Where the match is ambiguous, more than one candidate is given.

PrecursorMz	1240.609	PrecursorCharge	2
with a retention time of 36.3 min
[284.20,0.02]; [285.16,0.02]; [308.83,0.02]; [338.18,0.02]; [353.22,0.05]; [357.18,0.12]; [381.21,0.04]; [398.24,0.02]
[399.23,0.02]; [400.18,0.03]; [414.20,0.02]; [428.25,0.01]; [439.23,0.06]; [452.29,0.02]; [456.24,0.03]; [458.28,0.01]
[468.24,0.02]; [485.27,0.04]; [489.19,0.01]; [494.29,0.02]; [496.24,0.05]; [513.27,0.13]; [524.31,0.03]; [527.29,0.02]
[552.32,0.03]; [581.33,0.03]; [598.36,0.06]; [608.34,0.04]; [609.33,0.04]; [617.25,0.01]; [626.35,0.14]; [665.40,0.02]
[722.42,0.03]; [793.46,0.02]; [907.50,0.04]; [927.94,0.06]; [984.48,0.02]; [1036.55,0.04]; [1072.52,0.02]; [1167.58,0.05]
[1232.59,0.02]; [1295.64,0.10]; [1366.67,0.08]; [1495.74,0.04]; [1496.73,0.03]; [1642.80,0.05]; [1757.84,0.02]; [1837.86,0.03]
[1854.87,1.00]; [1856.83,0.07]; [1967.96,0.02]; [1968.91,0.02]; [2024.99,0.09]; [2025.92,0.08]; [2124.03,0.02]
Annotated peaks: 284.20: GLI internal, 285.16: QVG internal, 338.18: y2, 357.18: b3, 398.24: QVGI internal, 400.18: DQVG internal, 428.25: a4, 439.23: y3, 456.24: b4, 485.27: a5, 496.24: b5-NH3, 513.27: b5, 552.32: y4, 598.36: a6, 608.34: b6-H2O, 609.33: b6-NH3, 626.35: b6, 665.40: y5, 722.42: y6, 793.46: y7, 907.50: y8, 927.94: y17^2, 984.48: y18^2, 1036.55: y9, 1167.58: y10, 1295.64: y12, 1366.67: y13, 1495.74: y14, 1642.80: y15, 1757.84: y16, 1837.86: y17-NH3, 1854.87: y17, 1967.96: y18, 2024.99: y19, 2124.03: y20
ID: LDQVGIPDFEAGAMENAGLITYR
Match confidence: 0.99
Other possibilities: none in contention
Molecular formula: C109H170N28O36S; Theoretical neutral mass: 2479.2053 Da; Backbone bonds with an ion: 18 of 22; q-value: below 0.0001; Species: Myxococcus xanthus; Observed mass: 2479.203 Da

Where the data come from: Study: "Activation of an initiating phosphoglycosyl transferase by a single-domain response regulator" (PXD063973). This sample is of Myxococcus xanthus DK 1622 origin. The sample: strain: DK1622 background; material: cells. The digesting enzyme was trypsin. Instrument: Orbitrap Exploris 480, HCD.